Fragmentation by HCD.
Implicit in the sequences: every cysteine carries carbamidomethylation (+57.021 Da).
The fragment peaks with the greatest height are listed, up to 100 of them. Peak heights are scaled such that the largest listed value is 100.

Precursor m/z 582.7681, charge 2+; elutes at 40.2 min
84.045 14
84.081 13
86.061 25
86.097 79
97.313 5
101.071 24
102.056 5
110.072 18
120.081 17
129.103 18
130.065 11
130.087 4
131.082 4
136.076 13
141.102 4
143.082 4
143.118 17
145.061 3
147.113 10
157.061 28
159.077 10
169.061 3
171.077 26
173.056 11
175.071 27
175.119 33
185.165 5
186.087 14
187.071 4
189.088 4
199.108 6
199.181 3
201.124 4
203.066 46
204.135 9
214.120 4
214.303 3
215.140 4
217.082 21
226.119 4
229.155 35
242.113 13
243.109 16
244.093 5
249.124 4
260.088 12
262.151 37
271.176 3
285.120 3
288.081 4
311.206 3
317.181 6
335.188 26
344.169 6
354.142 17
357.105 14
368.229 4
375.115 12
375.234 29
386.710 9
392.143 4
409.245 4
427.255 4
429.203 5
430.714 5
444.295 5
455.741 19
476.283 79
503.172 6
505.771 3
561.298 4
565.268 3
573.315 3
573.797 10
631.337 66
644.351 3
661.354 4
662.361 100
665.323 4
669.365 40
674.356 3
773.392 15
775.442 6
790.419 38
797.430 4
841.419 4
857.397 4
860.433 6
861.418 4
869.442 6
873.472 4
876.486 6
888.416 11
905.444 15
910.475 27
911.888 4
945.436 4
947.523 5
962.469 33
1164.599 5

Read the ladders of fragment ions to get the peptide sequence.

The precursor, m/z 582.7681 with charge state 2+, has neutral mass 1163.522 Da.

In the y series, reading runs from the C-terminus and begins at water plus a proton (19.018):
y1 175.119: +156.101 = R
y2 262.151: +87.032 = S
y3 375.234: +113.083 = L/I
y4 476.283: +101.049 = T
y5 662.361: +186.078 = W
y6 790.419: +128.058 = Q
y7 905.444: +115.025 = D
y8 962.469: +57.025 = G
End of the y ladder to MH+: 202.06 = a gap consistent with A + M, or D + S

b ladder, starting at 1.007 for a proton, read from the N-terminus:
b2 203.066: +202.059 = a gap consistent with A + M, or D + S
b3 260.088: +57.022 = G
b4 375.115: +115.027 = D
b5 503.172: +128.057 = Q

Putting the steps together: <202.059>GDQWTLSR. This is not a full sequence. L is written for L/I.

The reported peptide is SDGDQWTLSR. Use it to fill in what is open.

202.059 = SD (calculated 202.059)
The peptide's calculated mass is 1163.521 Da.

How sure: 0.99
What each peak is: 175.119 is y1, 262.151 is y2, 375.234 is y3, 476.283 is y4, 662.361 is y5, 790.419 is y6, 905.444 is y7, 962.469 is y8, 203.066 is b2, 260.088 is b3, 375.115 is b4, 503.172 is b5, 644.351 is y5-H2O, 773.392 is y6-NH3, 386.710 is y6-H2O++, 888.416 is y7-NH3, 945.436 is y8-NH3, 357.105 is b4-H2O, 175.071 is a2, 145.061 is internal DG-CO, 173.056 is internal DG, 201.124 is internal LS, 215.140 is internal TL, 244.093 is internal DQ, 288.081 is internal DGD, 84.045 is imm Q-NH3, 86.097 is imm L/I, 101.071 is imm Q